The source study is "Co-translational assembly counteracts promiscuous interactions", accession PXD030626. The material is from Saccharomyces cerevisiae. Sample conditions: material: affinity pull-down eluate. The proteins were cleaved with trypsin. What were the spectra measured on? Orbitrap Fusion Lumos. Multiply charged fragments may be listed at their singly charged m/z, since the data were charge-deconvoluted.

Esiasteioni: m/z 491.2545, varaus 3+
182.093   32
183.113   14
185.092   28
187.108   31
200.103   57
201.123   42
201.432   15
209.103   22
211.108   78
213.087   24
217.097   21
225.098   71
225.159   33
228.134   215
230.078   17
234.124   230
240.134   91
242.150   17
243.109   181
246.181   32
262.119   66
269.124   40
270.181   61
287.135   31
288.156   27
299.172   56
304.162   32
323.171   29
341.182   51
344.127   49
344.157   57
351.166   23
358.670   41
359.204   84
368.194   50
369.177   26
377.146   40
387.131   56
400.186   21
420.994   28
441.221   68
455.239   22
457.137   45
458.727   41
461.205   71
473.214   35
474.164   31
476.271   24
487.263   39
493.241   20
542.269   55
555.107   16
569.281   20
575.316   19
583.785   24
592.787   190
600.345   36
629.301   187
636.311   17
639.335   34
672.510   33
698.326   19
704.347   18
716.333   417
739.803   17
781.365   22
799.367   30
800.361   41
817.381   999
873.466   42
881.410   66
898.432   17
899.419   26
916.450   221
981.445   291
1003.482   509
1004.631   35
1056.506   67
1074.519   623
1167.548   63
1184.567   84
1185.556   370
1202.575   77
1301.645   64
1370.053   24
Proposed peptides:
- GIVQASVTSSTHER | 99%
Modifications: none; Cleavages seen: 11 of 13; Protein match: DNA-directed RNA polymerase III subunit RPC2 (RET1, P22276); Position in protein: 214-227; Neutral mass: 1470.742 Da
Labelled peaks:
183.113,internal-VT-H2O
187.108,internal-SV
200.103,internal-QA
201.123,internal-VT
228.134,internal-VQ
270.181,b3
287.135,y2-NH3
288.156,internal-SVT
299.172,internal-VQA
304.162,y2
358.670,y6^2
400.186,y7-H2O^2
441.221,y3
458.727,y8^2
493.241,y9-H2O^2
542.269,y4
592.787,y11-H2O^2
629.301,y5
698.326,y6-H2O
716.333,y6
799.367,y7-H2O
800.361,y7-NH3
817.381,y7
898.432,y8-H2O
899.419,y8-NH3
916.450,y8
1003.482,y9
1056.506,y10-H2O
1074.519,y10
1184.567,y11-H2O
1185.556,y11-NH3
1202.575,y11
1301.645,y12